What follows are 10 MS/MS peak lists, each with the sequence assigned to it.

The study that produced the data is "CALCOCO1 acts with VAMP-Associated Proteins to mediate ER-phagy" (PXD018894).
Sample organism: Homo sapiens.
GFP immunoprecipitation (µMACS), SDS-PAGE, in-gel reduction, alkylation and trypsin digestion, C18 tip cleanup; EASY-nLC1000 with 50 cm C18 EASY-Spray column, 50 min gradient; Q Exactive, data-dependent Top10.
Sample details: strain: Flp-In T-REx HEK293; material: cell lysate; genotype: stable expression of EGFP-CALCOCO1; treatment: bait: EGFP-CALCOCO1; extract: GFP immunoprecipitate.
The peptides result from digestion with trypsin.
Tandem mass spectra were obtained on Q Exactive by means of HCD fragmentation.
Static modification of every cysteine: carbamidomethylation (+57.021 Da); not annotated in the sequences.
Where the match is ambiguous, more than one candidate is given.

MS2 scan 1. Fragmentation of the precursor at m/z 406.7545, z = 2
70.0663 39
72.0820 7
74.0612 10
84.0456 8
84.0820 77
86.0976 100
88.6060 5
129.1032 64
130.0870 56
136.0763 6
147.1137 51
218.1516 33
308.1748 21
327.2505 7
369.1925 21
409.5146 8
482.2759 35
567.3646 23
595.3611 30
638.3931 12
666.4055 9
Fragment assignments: 147.11: y1 | 218.15: y2 | 595.36: b6 | 666.41: b7 | 129.10: y1-H2O | 130.09: y1-NH3 | 567.36: a6 | 70.07: imm. P | 72.08: imm. V | 84.05: imm. Q-NH3 | 84.08: imm. K-NH3
Top hit: KAPVQAAK, 85%
PTMs: none
Molecular formula: C36H65N11O10
Precursor error: +3.5 ppm
Share of listed intensity explained: 64%

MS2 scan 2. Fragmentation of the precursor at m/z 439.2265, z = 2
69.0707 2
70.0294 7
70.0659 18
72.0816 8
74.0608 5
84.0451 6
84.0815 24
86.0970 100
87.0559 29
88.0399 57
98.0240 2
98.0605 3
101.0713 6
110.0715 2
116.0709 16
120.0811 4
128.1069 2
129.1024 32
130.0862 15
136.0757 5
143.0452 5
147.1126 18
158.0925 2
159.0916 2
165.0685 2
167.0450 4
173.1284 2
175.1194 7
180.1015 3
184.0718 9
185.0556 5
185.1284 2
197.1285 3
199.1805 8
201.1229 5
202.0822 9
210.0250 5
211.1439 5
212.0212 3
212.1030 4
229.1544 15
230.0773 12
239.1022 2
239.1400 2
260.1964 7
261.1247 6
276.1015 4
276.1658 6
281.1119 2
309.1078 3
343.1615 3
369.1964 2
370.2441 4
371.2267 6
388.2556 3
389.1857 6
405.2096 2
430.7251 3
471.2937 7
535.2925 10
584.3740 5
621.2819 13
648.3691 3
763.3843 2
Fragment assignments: 147.11: y1 | 260.20: y2 | 388.26: y3 | 535.29: y4 | 648.37: y5 | 230.08: b2 | 343.16: b3 | 129.10: y1-H2O | 130.09: y1-NH3 | 370.24: y3-H2O | 371.23: y3-NH3 | 471.29: y4-CH4SO | 584.37: y5-CH4SO | 87.06: a1 | 202.08: a2 | 389.19: int(LM[Oxidation]Q) | 84.05: imm. Q-NH3 | 84.08: imm. K-NH3 | 86.10: imm. L/I | 88.04: imm. D | 101.07: imm. Q
Top hit: NDLM[Oxidation]QLK, 99%
PTMs: oxidation on M4
Molecular formula: C36H64N10O13S
Precursor error: +1.1 ppm
Share of listed intensity explained: 63%

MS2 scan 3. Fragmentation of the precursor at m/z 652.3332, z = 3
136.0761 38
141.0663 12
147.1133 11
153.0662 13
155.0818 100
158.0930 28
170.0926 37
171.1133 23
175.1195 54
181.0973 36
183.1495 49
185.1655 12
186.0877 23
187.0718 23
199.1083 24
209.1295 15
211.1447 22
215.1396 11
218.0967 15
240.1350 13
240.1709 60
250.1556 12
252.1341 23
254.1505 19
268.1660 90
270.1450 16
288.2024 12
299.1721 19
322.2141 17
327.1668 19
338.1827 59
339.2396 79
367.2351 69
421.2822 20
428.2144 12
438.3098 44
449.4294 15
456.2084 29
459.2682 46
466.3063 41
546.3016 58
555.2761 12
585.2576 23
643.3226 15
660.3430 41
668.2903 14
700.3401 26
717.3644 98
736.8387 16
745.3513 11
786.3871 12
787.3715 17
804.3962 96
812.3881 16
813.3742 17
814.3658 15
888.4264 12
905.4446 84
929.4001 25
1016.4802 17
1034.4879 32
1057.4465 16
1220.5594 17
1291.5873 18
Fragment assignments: 175.12: y1 | 288.20: y2 | 459.27: y4 | 546.30: y5 | 660.34: y6 | 717.36: y7 | 804.40: y8 | 905.44: y9 | 1034.49: y10 | 1220.56: y12 | 1291.59: y13 | 745.35: y15^2 | 155.08: b2 | 268.17: b3 | 367.24: b4 | 466.31: b5 | 158.09: y1-NH3 | 643.32: y6-NH3 | 700.34: y7-NH3 | 786.39: y8-H2O | 787.37: y8-NH3 | 888.43: y9-NH3 | 1016.48: y10-H2O | 736.84: y15-NH3^2 | 250.16: b3-H2O | 240.17: a3 | 339.24: a4 | 438.31: a5 | 171.11: int(PT-CO) | 181.10: int(PT-H2O) | 183.15: int(PI-CO) | 187.07: int(GE) | 199.11: int(PT) | 211.14: int(PI) | 252.13: int(PTA-H2O) | 270.15: int(PTA) | 327.17: int(PTAG) | 456.21: int(PTAGE)
Top hit: GPIVVPTAGEETSGNSGNLR, 99%
PTMs: none
Molecular formula: C81H135N25O31
Precursor error: +1.1 ppm
Share of listed intensity explained: 75%

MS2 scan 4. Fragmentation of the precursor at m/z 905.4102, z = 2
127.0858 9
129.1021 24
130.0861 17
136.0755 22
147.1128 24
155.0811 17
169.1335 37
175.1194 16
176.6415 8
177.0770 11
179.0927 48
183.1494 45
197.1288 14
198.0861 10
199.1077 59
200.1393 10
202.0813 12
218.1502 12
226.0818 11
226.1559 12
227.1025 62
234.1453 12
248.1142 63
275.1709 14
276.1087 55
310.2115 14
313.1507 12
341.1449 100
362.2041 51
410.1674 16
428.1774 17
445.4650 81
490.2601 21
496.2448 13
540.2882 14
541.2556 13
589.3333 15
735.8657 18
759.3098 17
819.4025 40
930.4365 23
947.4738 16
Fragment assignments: 147.11: y1 | 218.15: y2 | 275.17: y3 | 362.20: y4 | 490.26: y5 | 589.33: y6 | 129.10: y1-H2O | 130.09: y1-NH3 | 200.14: y2-H2O | 819.40: y8-CH4SO
Top hit: [Gln->pyro-Glu]-QFPENSLQM[Oxidation]M[Oxidation]VQSGAK, 90%
PTMs: cyclisation to pyroglutamate on the N-terminus, oxidation on M9 and oxidation on M10
Molecular formula: C76H120N20O27S2
Precursor error: -0.8 ppm
Share of listed intensity explained: 21%

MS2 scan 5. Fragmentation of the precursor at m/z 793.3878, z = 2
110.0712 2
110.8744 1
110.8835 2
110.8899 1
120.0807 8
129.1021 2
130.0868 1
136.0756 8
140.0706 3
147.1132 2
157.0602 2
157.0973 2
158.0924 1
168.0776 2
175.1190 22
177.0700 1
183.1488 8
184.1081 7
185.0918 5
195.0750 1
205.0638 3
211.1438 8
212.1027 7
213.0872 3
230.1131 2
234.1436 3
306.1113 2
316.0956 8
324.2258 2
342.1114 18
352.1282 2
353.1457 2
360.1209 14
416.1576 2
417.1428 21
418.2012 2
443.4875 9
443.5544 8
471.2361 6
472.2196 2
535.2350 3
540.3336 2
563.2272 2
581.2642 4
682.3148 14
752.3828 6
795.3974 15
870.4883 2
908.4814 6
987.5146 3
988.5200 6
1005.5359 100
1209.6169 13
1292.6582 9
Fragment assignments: 175.12: y1 | 418.20: y3 | 581.26: y4 | 682.31: y5 | 795.40: y6 | 908.48: y7 | 1005.54: y8 | 1209.62: y10 | 230.11: b2 | 158.09: y1-NH3 | 988.52: y8-NH3 | 1292.66: y11-CH4SO | 212.10: b2-H2O | 213.09: b2-NH3 | 360.12: b3-NH3 | 416.16: b4-H2O | 417.14: b4-NH3 | 563.23: b5-H2O | 177.07: int(M[Oxidation]G-CO) | 183.15: int(PL-CO) | 205.06: int(M[Oxidation]G) | 211.14: int(PL) | 306.11: int(TM[Oxidation]G) | 324.23: int(PLL) | 120.08: imm. F | 136.08: imm. Y
Top hit: QTM[Oxidation]GFPLLTYQDR, 99%
PTMs: oxidation on M3
Molecular formula: C70H108N18O22S
Precursor error: +0.3 ppm
Share of listed intensity explained: 72%

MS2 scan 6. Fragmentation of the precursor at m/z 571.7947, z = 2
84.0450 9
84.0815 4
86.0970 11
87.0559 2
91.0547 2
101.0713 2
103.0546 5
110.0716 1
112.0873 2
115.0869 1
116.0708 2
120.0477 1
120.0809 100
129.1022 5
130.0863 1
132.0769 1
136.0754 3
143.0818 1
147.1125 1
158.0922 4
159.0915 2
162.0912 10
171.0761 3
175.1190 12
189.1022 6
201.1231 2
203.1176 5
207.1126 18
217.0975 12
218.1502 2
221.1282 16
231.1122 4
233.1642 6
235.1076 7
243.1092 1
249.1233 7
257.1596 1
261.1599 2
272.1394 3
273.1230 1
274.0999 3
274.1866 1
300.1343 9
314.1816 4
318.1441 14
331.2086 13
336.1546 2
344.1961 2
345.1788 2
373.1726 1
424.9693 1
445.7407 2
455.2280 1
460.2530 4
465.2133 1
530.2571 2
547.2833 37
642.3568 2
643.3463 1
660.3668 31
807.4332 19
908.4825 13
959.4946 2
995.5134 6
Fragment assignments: 175.12: y1 | 274.19: y2 | 331.21: y3 | 460.25: y4 | 547.28: y5 | 660.37: y6 | 807.43: y7 | 908.48: y8 | 995.51: y9 | 235.11: b2 | 336.15: b3 | 158.09: y1-NH3 | 257.16: y2-NH3 | 314.18: y3-NH3 | 530.26: y5-NH3 | 642.36: y6-H2O | 643.35: y6-NH3 | 445.74: y8-H2O^2 | 217.10: b2-H2O | 318.14: b3-H2O | 465.21: b4-H2O | 207.11: a2 | 201.12: int(IS) | 221.13: int(TF-CO) | 231.11: int(TF-H2O) | 233.16: int(FI-CO) | 249.12: int(TF) | 261.16: int(FI) | 373.17: int(SEGV) | 84.05: imm. E-H2O | 86.10: imm. L/I | 112.09: imm. R-NH3 | 120.08: imm. F
Top hit: FSTFISEGVR, 99%
PTMs: none
Molecular formula: C52H79N13O16
Precursor error: -1.7 ppm
Share of listed intensity explained: 81%

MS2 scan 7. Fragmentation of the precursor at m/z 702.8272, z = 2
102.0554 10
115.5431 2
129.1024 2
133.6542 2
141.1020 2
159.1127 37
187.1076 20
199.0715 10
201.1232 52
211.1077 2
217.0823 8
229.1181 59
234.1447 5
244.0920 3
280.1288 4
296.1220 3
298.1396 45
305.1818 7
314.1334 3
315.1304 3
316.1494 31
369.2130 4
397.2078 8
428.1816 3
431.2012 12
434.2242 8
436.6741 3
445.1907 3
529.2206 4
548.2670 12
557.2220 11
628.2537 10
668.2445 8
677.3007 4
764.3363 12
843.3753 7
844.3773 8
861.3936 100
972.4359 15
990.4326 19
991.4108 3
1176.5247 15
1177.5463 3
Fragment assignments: 234.14: y2 | 305.18: y3 | 434.22: y4 | 548.27: y5 | 764.34: y7 | 861.39: y8 | 431.20: y8^2 | 990.43: y9 | 229.12: b2 | 316.15: b3 | 129.10: y1-H2O | 843.38: y8-H2O | 211.11: b2-H2O | 298.14: b3-H2O | 397.21: b4-H2O | 201.12: a2 | 159.11: int(SV-CO) | 187.11: int(SV) | 199.07: int(ES-H2O) | 217.08: int(ES) | 244.09: int(EN) | 296.12: int(EPS-H2O) | 314.13: int(EPS) | 315.13: int(NEA) | 445.19: int(ESVE) | 557.22: int(PSENE) | 628.25: int(PSENEA) | 102.06: imm. E | 844.38: y8-H2O M+1
Top hit: VESVEPSENEASK, 99%
PTMs: none
Molecular formula: C57H93N15O26
Precursor error: -1.3 ppm
Share of listed intensity explained: 88%

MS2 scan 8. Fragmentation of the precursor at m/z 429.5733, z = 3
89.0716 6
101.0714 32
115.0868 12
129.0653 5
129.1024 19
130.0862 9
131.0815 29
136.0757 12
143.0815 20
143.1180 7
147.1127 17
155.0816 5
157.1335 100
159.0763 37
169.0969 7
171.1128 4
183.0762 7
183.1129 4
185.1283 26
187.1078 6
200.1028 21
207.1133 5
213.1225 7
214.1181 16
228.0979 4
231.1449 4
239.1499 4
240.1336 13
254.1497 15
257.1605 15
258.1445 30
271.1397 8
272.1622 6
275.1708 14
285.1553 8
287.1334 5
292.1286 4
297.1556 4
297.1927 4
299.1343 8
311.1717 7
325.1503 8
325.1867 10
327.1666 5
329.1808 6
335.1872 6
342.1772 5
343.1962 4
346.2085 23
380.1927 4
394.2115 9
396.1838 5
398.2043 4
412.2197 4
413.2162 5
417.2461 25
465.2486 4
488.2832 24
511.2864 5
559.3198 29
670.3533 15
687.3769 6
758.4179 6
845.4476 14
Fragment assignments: 147.11: y1 | 275.17: y2 | 346.21: y3 | 417.25: y4 | 488.28: y5 | 559.32: y6 | 687.38: y7 | 758.42: y8 | 845.45: y9 | 185.13: b2 | 272.16: b3 | 343.20: b4 | 129.10: y1-H2O | 130.09: y1-NH3 | 257.16: y2-H2O | 258.14: y2-NH3 | 329.18: y3-NH3 | 670.35: y7-NH3 | 254.15: b3-H2O | 325.19: b4-H2O | 511.29: b6-H2O | 157.13: a2 | 115.09: int(AA-CO) | 131.08: int(SA-CO) | 143.08: int(AA) | 143.12: int(AV-CO) | 159.08: int(SA) | 169.10: int(VS-H2O) | 171.11: int(AV) | 187.11: int(VS) | 200.10: int(AQ) | 214.12: int(AAA) | 271.14: int(AQA) | 285.16: int(AAAA) | 287.13: int(SAQ) | 342.18: int(AQAA) | 101.07: imm. Q
Top hit: ALSAVSAQAAAAQK, 99%
PTMs: none
Molecular formula: C54H95N17O19
Precursor error: -0.7 ppm
Share of listed intensity explained: 80%

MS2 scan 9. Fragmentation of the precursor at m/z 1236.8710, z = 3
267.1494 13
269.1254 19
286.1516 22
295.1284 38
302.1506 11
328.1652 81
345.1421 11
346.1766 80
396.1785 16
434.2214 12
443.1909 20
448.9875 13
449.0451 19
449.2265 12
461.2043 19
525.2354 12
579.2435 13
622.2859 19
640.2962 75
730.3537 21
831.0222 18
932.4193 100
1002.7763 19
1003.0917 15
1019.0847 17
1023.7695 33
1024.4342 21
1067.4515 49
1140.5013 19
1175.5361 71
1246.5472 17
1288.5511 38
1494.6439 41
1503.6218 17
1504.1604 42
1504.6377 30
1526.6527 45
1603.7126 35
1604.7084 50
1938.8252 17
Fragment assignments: 295.13: y2 | 396.18: y3 | 640.30: y5 | 286.15: b2 | 730.35: b6 | 932.42: b8 | 1175.54: b10 | 1246.55: b11 | 1603.71: b14 | 525.24: y4-H2O | 622.29: y5-H2O | 1494.64: y12-H2O | 269.13: b2-NH3 | 1526.65: b26-NH3^2 | 328.17: int(PFT-H2O) | 345.14: int(TQD) | 346.18: int(PFT) | 461.20: int(DPFT) | 1604.71: b14 M+1
Top hit: ERFPAESDKDALEDHM[Oxidation]DGHFFFSTQDPFTFE, 90%
PTMs: oxidation on M16
Molecular formula: C166H226N40O56S
Precursor error: +3.4 ppm
Share of listed intensity explained: 63%

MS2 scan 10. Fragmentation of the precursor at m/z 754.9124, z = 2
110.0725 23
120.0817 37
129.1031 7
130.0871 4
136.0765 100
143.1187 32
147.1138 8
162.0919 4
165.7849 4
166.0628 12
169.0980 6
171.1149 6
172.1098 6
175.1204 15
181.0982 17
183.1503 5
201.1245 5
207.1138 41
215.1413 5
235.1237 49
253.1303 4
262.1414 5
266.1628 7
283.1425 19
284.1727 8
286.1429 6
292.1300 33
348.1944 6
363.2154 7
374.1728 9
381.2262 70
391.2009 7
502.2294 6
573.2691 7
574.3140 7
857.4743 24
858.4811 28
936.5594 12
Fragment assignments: 147.11: y1 | 284.17: y2 | 381.23: y3 | 936.56: y8 | 374.17: b3 | 502.23: b4 | 573.27: b5 | 129.10: y1-H2O | 130.09: y1-NH3 | 266.16: y2-H2O | 363.22: y3-H2O | 391.20: int(VYQ) | 110.07: imm. H | 136.08: imm. Y
Top hit: [Gln->pyro-Glu]-QVYQASLELIPHK, 99%
PTMs: cyclisation to pyroglutamate on the N-terminus
Molecular formula: C70H109N17O20
Precursor error: +4.5 ppm
Share of listed intensity explained: 42%